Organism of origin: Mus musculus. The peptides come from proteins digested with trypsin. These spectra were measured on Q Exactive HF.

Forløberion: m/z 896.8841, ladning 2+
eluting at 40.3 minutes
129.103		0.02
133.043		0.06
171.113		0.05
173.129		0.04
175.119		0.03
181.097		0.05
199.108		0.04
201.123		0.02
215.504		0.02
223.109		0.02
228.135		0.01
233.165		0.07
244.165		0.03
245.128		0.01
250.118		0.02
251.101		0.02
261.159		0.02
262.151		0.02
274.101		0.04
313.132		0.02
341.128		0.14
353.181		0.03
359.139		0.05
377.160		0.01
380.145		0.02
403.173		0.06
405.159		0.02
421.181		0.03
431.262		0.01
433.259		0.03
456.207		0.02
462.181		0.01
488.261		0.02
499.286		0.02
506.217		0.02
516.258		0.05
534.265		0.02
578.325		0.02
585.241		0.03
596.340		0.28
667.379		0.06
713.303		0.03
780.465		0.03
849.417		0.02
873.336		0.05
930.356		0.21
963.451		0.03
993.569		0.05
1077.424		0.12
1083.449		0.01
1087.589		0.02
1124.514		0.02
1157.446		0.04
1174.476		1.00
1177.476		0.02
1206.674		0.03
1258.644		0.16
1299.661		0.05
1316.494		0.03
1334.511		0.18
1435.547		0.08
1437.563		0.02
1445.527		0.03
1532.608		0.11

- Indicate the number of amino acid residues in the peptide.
  The peptide is 14 residues long.

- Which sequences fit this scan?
  - LFPTC(cam)PFGC(cam)QC(cam)YSR - secure, 99%

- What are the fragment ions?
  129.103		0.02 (?)
133.043		0.06 (imm C(cam))
171.113		0.05 (internal PT-CO)
173.129		0.04 (?)
175.119		0.03 (y1)
181.097		0.05 (internal PT-H2O)
199.108		0.04 (internal PT)
201.123		0.02 (?)
215.504		0.02 (?)
223.109		0.02 (internal YS-CO)
228.135		0.01 (?)
233.165		0.07 (a2)
244.165		0.03 (?)
245.128		0.01 (internal FP)
250.118		0.02 (?)
251.101		0.02 (internal YS)
261.159		0.02 (b2)
262.151		0.02 (y2)
274.101		0.04 (?)
313.132		0.02 (?)
341.128		0.14 (internal PTC(cam)-H2O)
353.181		0.03 (?)
359.139		0.05 (internal PTC(cam))
377.160		0.01 (?)
380.145		0.02 (?)
403.173		0.06 (?)
405.159		0.02 (internal C(cam)PF)
421.181		0.03 (?)
431.262		0.01 (?)
433.259		0.03 (?)
456.207		0.02 (?)
462.181		0.01 (internal C(cam)PFG)
488.261		0.02 (?)
499.286		0.02 (?)
506.217		0.02 (?)
516.258		0.05 (?)
534.265		0.02 (?)
578.325		0.02 (?)
585.241		0.03 (y4)
596.340		0.28 (?)
667.379		0.06 (?)
713.303		0.03 (y5)
780.465		0.03 (?)
849.417		0.02 (?)
873.336		0.05 (y6)
930.356		0.21 (y7)
963.451		0.03 (?)
993.569		0.05 (?)
1077.424		0.12 (y8)
1083.449		0.01 (?)
1087.589		0.02 (?)
1124.514		0.02 (?)
1157.446		0.04 (y9-NH3)
1174.476		1.00 (y9)
1177.476		0.02 (?)
1206.674		0.03 (?)
1258.644		0.16 (?)
1299.661		0.05 (?)
1316.494		0.03 (y10-H2O)
1334.511		0.18 (y10)
1435.547		0.08 (y11)
1437.563		0.02 (?)
1445.527		0.03 (?)
1532.608		0.11 (y12)

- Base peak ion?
  The peak at m/z 1174.476 belongs to y9, i.e. the last 9 residues (PFGCQCYSR), charge 1+.